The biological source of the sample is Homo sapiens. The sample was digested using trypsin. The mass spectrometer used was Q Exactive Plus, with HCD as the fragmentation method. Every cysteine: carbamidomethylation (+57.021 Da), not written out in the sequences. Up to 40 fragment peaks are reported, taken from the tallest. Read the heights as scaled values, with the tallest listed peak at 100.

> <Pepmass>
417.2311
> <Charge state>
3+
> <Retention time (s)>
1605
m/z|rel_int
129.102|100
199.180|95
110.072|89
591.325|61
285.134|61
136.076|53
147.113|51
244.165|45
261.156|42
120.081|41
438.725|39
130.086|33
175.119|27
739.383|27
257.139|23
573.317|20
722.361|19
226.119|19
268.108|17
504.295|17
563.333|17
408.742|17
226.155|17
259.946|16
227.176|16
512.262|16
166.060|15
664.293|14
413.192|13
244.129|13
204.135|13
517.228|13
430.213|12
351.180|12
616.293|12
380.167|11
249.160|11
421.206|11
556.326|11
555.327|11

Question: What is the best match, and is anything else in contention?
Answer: LIFHQNHVNK
Confidence: very high, 99%

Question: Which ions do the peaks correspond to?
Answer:
110.072 Imm-H
120.081 Imm-F
129.102 y1-H2O
130.086 y1-NH3
147.113 y1
199.180 a2
227.176 b2
244.129 y2-NH3
257.139 internal-FH-CO
261.156 y2
285.134 internal-FH
351.180 internal-NHV
380.167 internal-HQN
413.192 internal-FHQ
430.213 y7-NH3++
438.725 y7++
512.262 y8++
517.228 internal-HQNH
722.361 y6-NH3
739.383 y6

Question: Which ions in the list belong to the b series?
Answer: b2.

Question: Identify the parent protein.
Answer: Centrosomal protein of 104 kDa (CEP104, O60308), residues 127 to 136.

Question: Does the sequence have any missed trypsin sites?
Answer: There are none.